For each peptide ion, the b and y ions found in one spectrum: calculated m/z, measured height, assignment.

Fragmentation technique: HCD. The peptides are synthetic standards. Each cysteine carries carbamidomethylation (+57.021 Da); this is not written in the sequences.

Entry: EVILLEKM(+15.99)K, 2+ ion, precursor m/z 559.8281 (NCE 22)
147.113(10) (y1)
229.118(70) (b2)
294.148(13) (y2)
332.689(1) (y5++)
342.202(47) (b3)
389.231(11) (y6++)
422.243(25) (y3)
445.773(100) (y7++)
455.286(21) (b4)
495.307(19) (y8++)
568.370(12) (b5)
664.370(50) (y5)
697.413(10) (b6)
777.454(51) (y6)
825.508(3) (b7)
890.538(38) (y7)
972.543(5) (b8)

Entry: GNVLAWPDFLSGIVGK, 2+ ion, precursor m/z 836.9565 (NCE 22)
147.113(2) (y1)
172.072(2) (b2)
204.134(8) (y2)
271.140(13) (b3)
303.203(4) (y3)
384.224(10) (b4)
455.261(33) (b5)
560.340(2) (y6)
609.830(4) (y11++)
641.341(39) (b6)
701.890(14) (y13++)
1032.572(100) (y10)
1218.652(44) (y11)
1289.689(18) (y12)

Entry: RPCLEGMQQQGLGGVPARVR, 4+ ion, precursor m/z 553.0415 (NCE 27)
254.161(3) (b2)
357.174(7) (b6++)
406.248(39) (y8++)
414.192(10) (b3)
462.791(8) (y9++)
486.723(6) (b8++)
491.301(100) (y10++)
527.276(8) (b4)
555.331(56) (y11++)
614.782(7) (b10++)
619.360(57) (y12++)
643.292(10) (b11++)
683.389(16) (y13++)
699.834(15) (b12++)
713.340(46) (b6)
844.380(37) (b7)
972.439(18) (b8)

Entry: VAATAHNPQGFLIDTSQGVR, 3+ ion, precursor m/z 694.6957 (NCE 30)
171.113(25) (b2)
175.119(25) (y1)
242.150(13) (b3)
331.209(10) (y3)
343.198(4) (b4)
459.267(8) (y4)
474.238(16) (b10++)
546.299(22) (y5)
547.773(12) (b11++)
551.294(6) (b6)
647.347(45) (y6)
665.337(25) (b7)
709.375(5) (y13++)
762.374(100) (y7)
762.389(100) (b8)
875.458(72) (y8)
890.448(16) (b9)
947.469(28) (b10)
956.487(20) (y18++)
988.542(24) (y9)
1094.538(29) (b11)
1192.632(10) (y11)
1207.622(18) (b12)
1417.743(8) (y13)

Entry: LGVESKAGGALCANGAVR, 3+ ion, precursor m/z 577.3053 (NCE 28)
171.113(37) (b2)
175.119(46) (y1)
270.181(12) (b3)
374.182(24) (y7++)
402.246(24) (y4)
430.724(10) (y8++)
516.289(63) (y5)
558.783(17) (y12++)
587.326(93) (y6)
622.830(14) (y13++)
666.346(44) (y14++)
730.867(65) (y15++)
747.357(98) (y7)
780.402(43) (y16++)
808.912(100) (y17++)
860.441(13) (y8)
870.468(54) (b10)
983.552(24) (b11)
1045.521(13) (y11)
1116.558(23) (y12)

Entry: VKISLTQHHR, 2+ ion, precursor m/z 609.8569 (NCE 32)
175.119(32) (y1)
228.171(24) (b2)
312.178(13) (y2)
341.255(14) (b3)
439.733(11) (y7++)
449.237(10) (y3)
496.275(100) (y8++)
560.323(27) (y9++)
577.295(43) (y4)
678.343(24) (y5)
791.427(11) (y6)
878.459(76) (y7)
991.543(84) (y8)
1044.595(5) (b9)

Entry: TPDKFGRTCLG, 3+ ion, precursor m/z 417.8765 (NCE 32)
189.123(12) (y2)
199.108(15) (b2)
314.135(12) (b3)
349.154(3) (y3)
401.714(14) (b7++)
442.230(6) (b4)
452.238(9) (b8++)
469.747(19) (y8++)
527.261(15) (y9++)
532.253(38) (b9++)
575.787(28) (y10++)
589.298(6) (b5)
606.303(4) (y5)
663.324(57) (y6)
810.393(100) (y7)
938.488(29) (y8)
1053.515(29) (y9)
1063.499(3) (b9)

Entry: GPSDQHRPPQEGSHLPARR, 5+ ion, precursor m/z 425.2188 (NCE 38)
155.081(32) (b2)
175.119(100) (y1)
242.114(7) (b3)
250.159(65) (y4++)
250.489(9) (y6+++)
279.500(6) (y7+++)
306.701(21) (y5++)
375.230(12) (y6++)
418.746(9) (y7++)
447.257(37) (y8++)
448.909(8) (y12+++)
499.310(88) (y4)
500.943(16) (y13+++)
511.778(36) (y9++)
546.629(26) (y14+++)
589.315(13) (y15+++)
612.394(9) (y5)
624.334(17) (y11++)
672.860(25) (y12++)